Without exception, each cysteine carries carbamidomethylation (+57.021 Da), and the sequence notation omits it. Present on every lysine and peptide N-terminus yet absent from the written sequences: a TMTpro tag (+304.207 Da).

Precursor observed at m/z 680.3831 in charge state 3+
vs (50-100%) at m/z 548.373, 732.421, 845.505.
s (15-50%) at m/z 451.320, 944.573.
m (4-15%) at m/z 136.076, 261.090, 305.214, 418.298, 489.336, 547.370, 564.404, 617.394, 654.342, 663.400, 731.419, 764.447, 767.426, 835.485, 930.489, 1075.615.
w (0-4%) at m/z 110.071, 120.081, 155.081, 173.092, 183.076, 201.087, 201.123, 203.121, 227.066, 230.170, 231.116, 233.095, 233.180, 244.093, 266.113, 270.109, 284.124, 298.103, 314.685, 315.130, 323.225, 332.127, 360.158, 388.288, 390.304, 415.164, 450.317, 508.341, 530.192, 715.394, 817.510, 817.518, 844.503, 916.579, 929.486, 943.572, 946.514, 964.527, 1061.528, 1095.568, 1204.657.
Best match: LAQDLVMEATDPK (almost certain, 99%)
Calculated monoisotopic mass: 2038.1266 Da
Observed mass: 2038.127 Da
Residues whose order the peaks leave open: none
Marked peaks: 548.373 = y2 | 732.421 = b4 | 845.505 = b5 | 944.573 = b6 | 451.320 = y1 | 261.090 = int. ME | 418.298 = b1 | 617.394 = b3 | 489.336 = b2 | 764.447 = y4 | 663.400 = y3 | 1075.615 = b7 | 835.485 = y5 | 305.214 = whole tag | 233.095 = int. ME-28 | 916.579 = a6 | 332.127 = int. MEA | 244.093 = int. QD | 315.130 = int. AQD | 964.527 = y6 | 183.076 = int. EA-18 | 1204.657 = b8 | 203.121 = int. VM-28 | 1095.568 = y7 | 231.116 = int. VM | 715.394 = b4-17 | 173.092 = int. AT | 155.081 = int. AT-18 | 360.158 = int. VME | 946.514 = y6-18 | 201.087 = int. EA | 817.510 = a5 | 390.304 = a1

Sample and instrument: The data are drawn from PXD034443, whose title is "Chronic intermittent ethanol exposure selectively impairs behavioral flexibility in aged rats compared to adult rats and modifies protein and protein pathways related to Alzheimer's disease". The sample is from Rattus norvegicus. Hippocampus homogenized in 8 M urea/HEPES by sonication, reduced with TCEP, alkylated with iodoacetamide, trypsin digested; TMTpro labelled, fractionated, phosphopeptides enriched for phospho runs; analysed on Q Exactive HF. Conditions of this sample: material: hippocampus; time: young adult (8 weeks old at start); tmt mix: ethanol gavage and water gavage rats; fraction: 23. Protein cleavage by trypsin. Which instrument? Q Exactive HF.